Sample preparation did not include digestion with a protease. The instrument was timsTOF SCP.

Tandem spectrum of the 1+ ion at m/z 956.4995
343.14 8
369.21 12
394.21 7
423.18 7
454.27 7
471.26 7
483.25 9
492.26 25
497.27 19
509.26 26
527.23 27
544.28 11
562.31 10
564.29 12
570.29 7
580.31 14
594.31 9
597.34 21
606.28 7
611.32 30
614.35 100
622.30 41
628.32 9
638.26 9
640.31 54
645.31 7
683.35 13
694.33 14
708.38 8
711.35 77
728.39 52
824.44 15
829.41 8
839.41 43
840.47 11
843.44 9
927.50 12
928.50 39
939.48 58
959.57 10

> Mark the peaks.
b(3) at 343.14, int PSLA at 369.21, int PSLAQ at 497.27, b(5) at 527.23, int PNPSLA at 580.31, y(6) at 614.35, b(6)-H2O at 622.30, b(6) at 640.31, a(7) at 683.35, b(7)-NH3 at 694.33, b(7) at 711.35, y(7) at 728.39, b(8) at 839.41, prec-NH3 at 939.48

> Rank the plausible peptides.
- MPNPSLAQV (99%)

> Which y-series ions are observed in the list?
y6 and y7.

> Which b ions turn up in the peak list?
b3, b5, b6, b7 and b8.